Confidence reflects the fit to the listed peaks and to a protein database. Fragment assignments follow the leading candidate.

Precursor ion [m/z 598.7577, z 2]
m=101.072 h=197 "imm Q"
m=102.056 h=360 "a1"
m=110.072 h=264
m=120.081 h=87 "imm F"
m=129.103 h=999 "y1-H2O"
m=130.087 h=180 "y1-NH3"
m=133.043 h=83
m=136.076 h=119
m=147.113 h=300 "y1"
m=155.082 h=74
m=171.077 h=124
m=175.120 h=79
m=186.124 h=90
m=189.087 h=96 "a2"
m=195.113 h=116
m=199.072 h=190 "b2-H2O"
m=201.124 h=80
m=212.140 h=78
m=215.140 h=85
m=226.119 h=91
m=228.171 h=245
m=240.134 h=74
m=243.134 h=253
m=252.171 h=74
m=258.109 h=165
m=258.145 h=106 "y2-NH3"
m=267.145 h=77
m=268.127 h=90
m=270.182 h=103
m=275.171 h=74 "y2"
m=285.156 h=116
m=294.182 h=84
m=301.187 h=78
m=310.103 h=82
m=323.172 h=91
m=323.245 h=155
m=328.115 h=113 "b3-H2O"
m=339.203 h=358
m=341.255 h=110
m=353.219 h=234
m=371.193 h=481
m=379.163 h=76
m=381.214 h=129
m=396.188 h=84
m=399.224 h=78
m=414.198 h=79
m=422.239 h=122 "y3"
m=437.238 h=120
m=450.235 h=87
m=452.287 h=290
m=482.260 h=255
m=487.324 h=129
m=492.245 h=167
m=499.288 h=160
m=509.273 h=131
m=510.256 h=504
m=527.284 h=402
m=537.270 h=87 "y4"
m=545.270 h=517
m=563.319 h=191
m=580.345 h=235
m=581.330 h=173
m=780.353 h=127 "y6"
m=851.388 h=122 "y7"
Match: ESEANEDFQK
Match confidence: 99%
Modifications: none | Elemental formula: C49H73N13O22 | Neutral mass: 1195.501 Da | Order not fixed by the main ion series: E1-E3, N5-E6

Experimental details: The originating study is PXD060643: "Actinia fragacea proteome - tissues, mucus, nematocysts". Organism of origin: Actinia fragacea. Sample details: extract: SDT buffer protein extract, trypsin digest. The protein sample was treated with trypsin for digestion. Fragmentation by HCD; spectra measured on Q Exactive HF.